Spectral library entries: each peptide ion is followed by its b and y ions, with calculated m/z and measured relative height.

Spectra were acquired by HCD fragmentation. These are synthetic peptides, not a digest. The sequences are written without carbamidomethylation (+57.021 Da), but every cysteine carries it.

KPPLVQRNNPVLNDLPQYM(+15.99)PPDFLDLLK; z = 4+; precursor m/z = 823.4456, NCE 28
<peaks>
[962.542, 100] "b17 2+"
[849.986, 88] "b15 2+"
[1057.593, 76] "y9"
[529.298, 44] "b14 3+"
[529.300, 44] "y9 2+"
[793.444, 44] "b14 2+"
[960.540, 13] "y8"
[796.905, 11] "y13 2+"
[147.113, 10] "y1"
[1117.591, 9] "b19 2+"
[1044.073, 7] "b18 2+"
[1204.628, 6] "y10"
[898.513, 6] "b16 2+"
[622.367, 6] "b11 2+"
[678.909, 5] "b12 2+"
[696.385, 5] "b18 3+"
[1367.692, 5] "y11"
[226.155, 4] "b2"
[602.818, 4] "y10 2+"
[735.931, 4] "b13 2+"
[919.474, 4] "y23 3+"
[373.281, 3] "y3"
[480.774, 3] "y8 2+"
[260.197, 3] "y2"
[524.307, 3] "b9 2+"
[952.497, 3] "y24 3+"
[1122.585, 2] "y19 2+"
[187.144, 2] "y3 2+"
[853.447, 2] "y14 2+"
[1022.542, 2] "y26 3+"
[973.500, 2] "b25 3+"
[967.982, 2] "y16 2+"
</peaks>

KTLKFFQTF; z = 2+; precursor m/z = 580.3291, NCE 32
<peaks>
[267.134, 100] "y2"
[166.086, 82] "y1"
[893.524, 57] "b7"
[1031.556, 38] "y8"
[930.508, 27] "y7"
[343.234, 23] "b3"
[618.397, 19] "b5"
[497.790, 18] "b8 2+"
[817.424, 18] "y6"
[471.329, 17] "b4"
[994.572, 17] "b8"
[383.237, 16] "b6 2+"
[395.193, 11] "y3"
[230.150, 10] "b2"
</peaks>

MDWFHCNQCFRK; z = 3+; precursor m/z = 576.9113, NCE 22
<peaks>
[799.343, 100] "y11 2+"
[741.830, 96] "y10 2+"
[575.256, 56] "y8 2+"
[648.790, 55] "y9 2+"
[247.075, 34] "b2"
[506.726, 14] "y7 2+"
[433.154, 12] "b3"
[610.313, 8] "y4"
[791.810, 4] "b11 2+"
[560.210, 4] "b8 2+"
[450.282, 4] "y3"
[580.222, 2] "b4"
[717.281, 2] "b5"
[426.711, 2] "y6 2+"
[147.113, 2] "y1"
[369.689, 2] "y5 2+"
[738.372, 2] "y5"
[496.181, 1] "b7 2+"
[991.355, 1] "b7"
[303.214, 1] "y2"
[305.660, 1] "y4 2+"
[852.414, 1] "y6"
[1012.445, 1] "y7"
[1149.504, 1] "y8"
</peaks>

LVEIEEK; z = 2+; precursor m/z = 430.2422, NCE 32
<peaks>
[647.325, 100] "y5"
[746.393, 44] "y6"
[147.113, 33] "y1"
[276.155, 33] "y2"
[213.160, 31] "b2"
[518.282, 29] "y4"
[405.198, 22] "y3"
[342.202, 7] "b3"
</peaks>

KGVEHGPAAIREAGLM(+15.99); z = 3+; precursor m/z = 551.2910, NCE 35
<peaks>
[166.053, 100] "y1"
[687.368, 60] "b14 2+"
[743.910, 44] "b15 2+"
[551.290, 24] "y11 2+"
[551.294, 24] "b5"
[608.315, 14] "b6"
[762.385, 11] "y15 2+"
[623.339, 11] "b12 2+"
[876.461, 11] "y8"
[276.150, 10] "b5 2+"
[279.137, 9] "y2"
[388.706, 9] "b8 2+"
[692.340, 8] "y6"
[947.498, 8] "y9"
[658.857, 7] "b13 2+"
[414.235, 7] "b4"
[805.424, 7] "y7"
[304.661, 7] "b6 2+"
[424.225, 6] "b9 2+"
[1044.551, 6] "y10"
[1101.572, 5] "y11"
[960.526, 4] "b10"
[522.779, 4] "y10 2+"
[353.188, 4] "b7 2+"
[285.192, 3] "b3"
[558.817, 3] "b11 2+"
[847.442, 3] "b9"
[619.819, 3] "y12 2+"
[336.159, 2] "y3"
[776.405, 1] "b8"
</peaks>

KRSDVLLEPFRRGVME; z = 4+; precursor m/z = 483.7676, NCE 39
<peaks>
[617.324, 100] "y10 2+"
[496.261, 72] "y8 2+"
[487.262, 42] "b4"
[673.866, 38] "y11 2+"
[148.060, 26] "y1"
[560.782, 25] "y9 2+"
[586.331, 19] "b5"
[601.989, 18] "y15 3+"
[244.135, 14] "b4 2+"
[699.415, 9] "b6"
[279.101, 7] "y2"
[723.400, 7] "y12 2+"
[293.669, 4] "b5 2+"
[591.292, 3] "y5"
[285.203, 2] "b2"
[372.235, 1] "b3"
[350.211, 1] "b6 2+"
[186.621, 1] "b3 2+"
</peaks>

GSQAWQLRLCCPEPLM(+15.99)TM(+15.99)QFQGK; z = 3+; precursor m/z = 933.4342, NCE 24
<peaks>
[606.791, 100] "y10 2+"
[1212.575, 68] "y10"
[719.839, 40] "y12 2+"
[1586.720, 31] "b13"
[344.156, 31] "b4"
[793.864, 29] "b13 2+"
[1228.073, 26] "y19 2+"
[1360.625, 25] "b11"
[1438.671, 25] "y12"
[1200.594, 22] "b10"
[1263.592, 21] "y20 2+"
[204.134, 20] "y2"
[273.119, 19] "b3"
[799.854, 18] "y13 2+"
[855.403, 18] "y7"
[927.480, 18] "b8"
[680.816, 17] "b11 2+"
[1135.033, 17] "y18 2+"
[1071.004, 15] "y17 2+"
[530.236, 15] "b5"
[1014.462, 14] "y16 2+"
[1002.438, 14] "y8"
[1040.564, 12] "b9"
[332.193, 10] "y3"
[771.378, 8] "b7"
[898.932, 6] "b15 2+"
[842.390, 6] "b14 2+"
[754.355, 6] "y6"
[479.261, 6] "y4"
[1598.701, 6] "y13"
[600.801, 6] "b10 2+"
[658.294, 5] "b6"
[1115.522, 5] "y9"
[464.243, 4] "b8 2+"
[147.113, 4] "y1"
[501.723, 3] "y8 2+"
</peaks>

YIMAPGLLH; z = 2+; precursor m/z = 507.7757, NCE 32
<peaks>
[536.319, 100] "y5"
[156.077, 83] "y1"
[277.155, 48] "b2"
[738.397, 47] "y7"
[269.161, 30] "y2"
[607.356, 26] "y6"
[268.663, 12] "y5 2+"
[408.195, 8] "b3"
[382.245, 7] "y3"
[439.266, 6] "y4"
[851.481, 3] "y8"
</peaks>